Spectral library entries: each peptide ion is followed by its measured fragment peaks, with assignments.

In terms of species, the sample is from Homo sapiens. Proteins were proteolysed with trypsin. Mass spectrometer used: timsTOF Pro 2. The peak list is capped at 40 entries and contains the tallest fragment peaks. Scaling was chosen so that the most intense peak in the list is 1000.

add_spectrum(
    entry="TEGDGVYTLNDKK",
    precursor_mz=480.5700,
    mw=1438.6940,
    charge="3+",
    mz_values=np.array([275.208, 341.107, 390.235, 394.174, 412.180, 424.148, 430.191, 441.239, 442.153, 474.272, 487.250, 504.275, 510.267, 513.223, 531.239, 541.222, 559.235, 565.257, 573.345, 576.788, 590.252, 600.327, 617.357, 621.250, 648.252, 700.381, 718.406, 735.363, 753.380, 861.340, 863.455, 864.455, 881.469, 883.473, 980.537, 1019.434, 1037.556, 1131.564, 1209.606, 1222.522]),
    intensity_values=np.array([93, 55, 87, 86, 62, 64, 86, 78, 113, 214, 113, 212, 67, 82, 158, 107, 62, 84, 222, 83, 55, 101, 492, 81, 69, 155, 826, 70, 61, 61, 96, 243, 1000, 103, 66, 70, 75, 51, 124, 69]),
    annotation=["y2", "", "y3", "", "", "", "", "y7^2", "b5-H2O", "", "y4-NH3", "y4", "", "", "a6", "b6-H2O", "b6", "", "", "y10^2", "", "y5-NH3", "y5", "", "", "", "y6", "", "", "", "y7-H2O", "", "y7", "", "y8", "", "y9", "", "y11", ""]
)
Posterior probability: 0.99